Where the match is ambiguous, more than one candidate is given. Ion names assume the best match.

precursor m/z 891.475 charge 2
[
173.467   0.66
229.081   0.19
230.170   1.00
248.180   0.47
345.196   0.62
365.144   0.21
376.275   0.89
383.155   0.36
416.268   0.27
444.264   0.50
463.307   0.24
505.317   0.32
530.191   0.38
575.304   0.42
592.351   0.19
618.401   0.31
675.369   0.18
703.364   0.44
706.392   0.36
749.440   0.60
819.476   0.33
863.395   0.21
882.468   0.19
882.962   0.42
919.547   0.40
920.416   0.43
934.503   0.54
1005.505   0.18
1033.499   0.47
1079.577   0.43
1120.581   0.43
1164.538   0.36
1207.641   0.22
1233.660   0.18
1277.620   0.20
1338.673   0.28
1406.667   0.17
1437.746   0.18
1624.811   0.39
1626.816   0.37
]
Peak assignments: {"376.275": "y1 +K[+229.1629]", "505.317": "y2 +E", "618.401": "y3 +L", "749.440": "y4 +M", "919.547": "y6 +GI", "1079.577": "y7 +C[+57.0215]", "1207.641": "y8 +Q", "1338.673": "y9 +M", "1437.746": "y10 +V", "345.196": "b1 +[+229.1629]-D", "444.264": "b2 +V", "575.304": "b3 +M", "703.364": "b4 +Q", "863.395": "b5 +C[+57.0215]", "920.416": "b6 +G", "1033.499": "b7 +I", "1164.538": "b8 +M", "1277.620": "b9 +L", "1406.667": "b10 +E", "416.268": "a2", "675.369": "a4", "1005.505": "a7", "882.468": "parent-18^2", "882.962": "parent-17^2", "230.170": "tag ion"}
Candidate sequences:
* [+229.1629]-DVMQC[+57.0215]GIMLEK[+229.1629] - 90%
Chemical formula: C70[13C]8H134N16[15N]2O22S3
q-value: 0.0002
Organism: Chaetomium thermophilum
Observed mass: 1780.935 Da
Order taken from the database: none

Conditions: In terms of species, the sample is from Thermochaetoides thermophila. Sample conditions: strain: CGMCC 3.17990; material: mycelium; medium: CCM medium; time: 3 days growth; temperature: 30, 50 and 55 °C mixed in one TMT set; fraction: 3. The sample was digested using trypsin. Mass spectrometer: Q Exactive Plus. Fragmentation method: HCD.